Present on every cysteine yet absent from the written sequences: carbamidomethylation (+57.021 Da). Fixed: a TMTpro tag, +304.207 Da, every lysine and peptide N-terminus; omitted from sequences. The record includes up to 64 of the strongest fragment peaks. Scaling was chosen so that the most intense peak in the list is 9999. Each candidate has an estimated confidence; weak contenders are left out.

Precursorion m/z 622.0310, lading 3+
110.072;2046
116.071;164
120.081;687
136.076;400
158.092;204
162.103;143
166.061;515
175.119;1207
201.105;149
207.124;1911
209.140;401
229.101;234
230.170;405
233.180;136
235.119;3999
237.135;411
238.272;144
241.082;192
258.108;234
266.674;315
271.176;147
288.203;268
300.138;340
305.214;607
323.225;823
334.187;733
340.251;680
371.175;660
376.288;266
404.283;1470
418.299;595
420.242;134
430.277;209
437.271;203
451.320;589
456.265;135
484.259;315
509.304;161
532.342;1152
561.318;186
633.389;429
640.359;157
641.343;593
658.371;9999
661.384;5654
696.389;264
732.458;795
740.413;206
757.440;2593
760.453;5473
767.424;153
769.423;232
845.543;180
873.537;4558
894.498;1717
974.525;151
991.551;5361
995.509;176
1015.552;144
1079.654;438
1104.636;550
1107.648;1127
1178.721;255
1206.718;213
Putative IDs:
1. VQEVLPHVPMAAIR, near certain
Modifications: only the fixed ones | Molecular formula: C78[13C]7H143N21[15N]2O21S | Monoisotopic mass: 1863.0725 Da | Precursor mass error: -0.7 ppm | Share of listed intensity explained: 88% | Backbone bonds with an ion: 12 of 13 | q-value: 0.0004 | Organism: Python bivittatus | Neutral mass: 1863.071 Da
Labelled peaks:
110.072;2046 = H immonium
116.071;164 = ?
120.081;687 = ?
136.076;400 = ?
158.092;204 = y(1)-NH3
162.103;143 = ?
166.061;515 = ?
175.119;1207 = y(1)
201.105;149 = internal-PM-CO
207.124;1911 = internal-PH-CO
209.140;401 = internal-HV-CO
229.101;234 = internal-PM
230.170;405 = ?
233.180;136 = ?
235.119;3999 = internal-PH
237.135;411 = internal-HV
238.272;144 = ?
241.082;192 = ?
258.108;234 = internal-QE
266.674;315 = ?
271.176;147 = y(2)-NH3
288.203;268 = y(2)
300.138;340 = internal-PMA
305.214;607 = cleaved tag
323.225;823 = ?
334.187;733 = internal-PHV
340.251;680 = ?
371.175;660 = internal-PMAA
376.288;266 = a(1)
404.283;1470 = b(1)
418.299;595 = ?
420.242;134 = ?
430.277;209 = y(4)
437.271;203 = ?
451.320;589 = ?
456.265;135 = ?
484.259;315 = internal-PMAAI
509.304;161 = ?
532.342;1152 = b(2)
561.318;186 = y(5)
633.389;429 = a(3)
640.359;157 = ?
641.343;593 = y(6)-NH3
658.371;9999 = y(6)
661.384;5654 = b(3)
696.389;264 = ?
732.458;795 = a(4)
740.413;206 = y(7)-NH3
757.440;2593 = y(7)
760.453;5473 = b(4)
767.424;153 = ?
769.423;232 = ?
845.543;180 = a(5)
873.537;4558 = b(5)
894.498;1717 = y(8)
974.525;151 = y(9)-NH3
991.551;5361 = y(9)
995.509;176 = ?
1015.552;144 = ?
1079.654;438 = a(7)
1104.636;550 = y(10)
1107.648;1127 = b(7)
1178.721;255 = a(8)
1206.718;213 = b(8)

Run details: Species sampled: Python bivittatus. Recorded for this sample: material: heart ventricle tissue; mixed: pooled feeding timepoints (TMT multiplex). The proteins had been digested by trypsin. Instrument for these spectra: Q Exactive HF-X. Note that fragments of known charge are reported as if singly charged.